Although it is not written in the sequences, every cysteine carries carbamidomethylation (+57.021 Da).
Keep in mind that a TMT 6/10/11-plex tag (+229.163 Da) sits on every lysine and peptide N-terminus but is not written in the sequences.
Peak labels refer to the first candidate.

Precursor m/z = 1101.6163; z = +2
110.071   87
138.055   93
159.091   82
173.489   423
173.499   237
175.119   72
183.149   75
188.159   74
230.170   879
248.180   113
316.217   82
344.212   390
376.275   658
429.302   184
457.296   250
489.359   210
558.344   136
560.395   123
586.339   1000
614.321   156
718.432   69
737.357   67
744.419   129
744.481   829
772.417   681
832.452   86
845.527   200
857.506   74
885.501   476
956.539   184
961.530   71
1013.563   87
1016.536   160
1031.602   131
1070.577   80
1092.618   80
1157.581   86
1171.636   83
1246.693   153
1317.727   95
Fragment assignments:
376.275 y1
489.359 y2
560.395 y3
744.481 y5
845.527 y6
1031.602 y7
1246.693 y10
1317.727 y11
344.212 b1
457.296 b2
586.339 b3
772.417 b4
885.501 b5
956.539 b6
1013.563 b7
1070.577 b8
1171.636 b9
316.217 a1
429.302 a2
558.344 a3
744.419 a4
857.506 a5
1092.618 precursor-H2O++
159.091 Imm-W
230.170 cleaved tag
Ranking: {"NLEWIAGGTWTPSALK": "very high"}
PTMs: only the fixed ones; Formula: C97[13C]8H162N22[15N]2O27; Monoisotopic mass: 2201.2250 Da; Bond coverage: 14 of 15; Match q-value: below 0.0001; Order not shown by the fragments: P12-S13

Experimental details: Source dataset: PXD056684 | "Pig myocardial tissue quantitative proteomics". The biological material was derived from Sus scrofa domesticus. Protein digestion was performed with trypsin. Fragmentation: HCD; instrument: Orbitrap Fusion.